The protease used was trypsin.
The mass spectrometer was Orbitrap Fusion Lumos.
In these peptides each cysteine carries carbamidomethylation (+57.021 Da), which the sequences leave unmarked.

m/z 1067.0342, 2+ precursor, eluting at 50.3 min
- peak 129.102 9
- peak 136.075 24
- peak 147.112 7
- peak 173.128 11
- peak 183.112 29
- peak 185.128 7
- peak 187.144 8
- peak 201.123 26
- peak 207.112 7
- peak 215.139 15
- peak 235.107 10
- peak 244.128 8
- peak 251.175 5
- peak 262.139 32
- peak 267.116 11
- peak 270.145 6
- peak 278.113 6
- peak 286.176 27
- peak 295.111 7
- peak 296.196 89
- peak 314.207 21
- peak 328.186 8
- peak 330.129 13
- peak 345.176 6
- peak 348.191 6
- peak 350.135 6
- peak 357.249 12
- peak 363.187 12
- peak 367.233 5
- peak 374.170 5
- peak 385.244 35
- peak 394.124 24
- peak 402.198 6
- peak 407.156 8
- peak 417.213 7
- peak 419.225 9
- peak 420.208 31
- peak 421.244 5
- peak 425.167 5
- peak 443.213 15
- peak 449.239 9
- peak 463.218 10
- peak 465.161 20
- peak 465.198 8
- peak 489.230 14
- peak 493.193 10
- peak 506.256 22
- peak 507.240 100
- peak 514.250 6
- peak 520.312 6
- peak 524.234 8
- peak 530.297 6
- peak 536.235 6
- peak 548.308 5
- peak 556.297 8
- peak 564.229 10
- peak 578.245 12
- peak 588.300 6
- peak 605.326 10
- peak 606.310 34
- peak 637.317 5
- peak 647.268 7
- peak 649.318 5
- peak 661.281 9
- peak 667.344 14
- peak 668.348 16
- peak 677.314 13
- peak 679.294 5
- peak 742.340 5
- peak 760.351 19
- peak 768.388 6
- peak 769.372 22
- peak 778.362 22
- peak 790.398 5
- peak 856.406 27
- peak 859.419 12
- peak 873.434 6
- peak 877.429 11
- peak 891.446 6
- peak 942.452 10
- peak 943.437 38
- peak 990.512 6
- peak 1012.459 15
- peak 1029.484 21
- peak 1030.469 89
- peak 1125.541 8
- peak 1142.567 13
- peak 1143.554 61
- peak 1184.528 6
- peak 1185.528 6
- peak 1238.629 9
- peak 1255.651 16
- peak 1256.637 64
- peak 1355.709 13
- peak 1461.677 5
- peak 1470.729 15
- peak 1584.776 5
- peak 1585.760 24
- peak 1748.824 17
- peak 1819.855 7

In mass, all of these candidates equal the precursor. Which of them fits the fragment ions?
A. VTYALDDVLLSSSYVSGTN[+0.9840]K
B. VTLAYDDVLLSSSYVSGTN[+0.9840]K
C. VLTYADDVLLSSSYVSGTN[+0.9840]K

Chosen: B (VTLAYDDVLLSSSYVSGTN[+0.9840]K). Looking at matched b and y ions, we get 20 for A, 24 for B and 21 for C.

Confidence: 0.99
Marked peaks: 507.240 (y5), 296.196 (b3-H2O), 1030.469 (y10), 1256.637 (y12), 1143.554 (y11), 943.437 (y9), 385.244 (b4), 606.310 (y6), 262.139 (y2), 420.208 (y4), 183.112 (b2-H2O), 286.176 (TLA internal), 856.406 (y8), 201.123 (b2), 1585.760 (y15), 136.075 (immonium Y), 394.124 (YDD internal), 778.362 (b7), 769.372 (y7), 314.207 (b3), 465.161 (AYDD internal), 760.351 (b7-H2O), 1748.824 (y16), 215.139 (TL internal), 1470.729 (y14), 1012.459 (y10-H2O), 443.213 (DDVL internal), 489.230 (y5-H2O), 1355.709 (y13), 330.129 (DDV internal), 363.187 (y3), 859.419 (b8-H2O), 357.249 (a4), 877.429 (b8), 173.128 (a2), 463.218 (LAYD internal), 493.193 (YDDV internal), 235.107 (AY internal), 449.239 (TLAY internal), 1238.629 (y12-H2O), 129.102 (y1-H2O), 1125.541 (y11-H2O), 328.186 (DVL internal), 187.144 (TL-CO internal), 244.128 (y2-H2O), 147.112 (y1), 185.128 (LA internal), 207.112 (AY-CO internal), 1819.855 (y17), 348.191 (LAY internal), 588.300 (y6-H2O), 345.176 (y3-H2O), 520.312 (a5), 350.135 (AYD internal), 990.512 (b9), 402.198 (y4-H2O), 530.297 (b5-H2O), 548.308 (b5), 367.233 (b4-H2O), 425.167 (SSSY internal)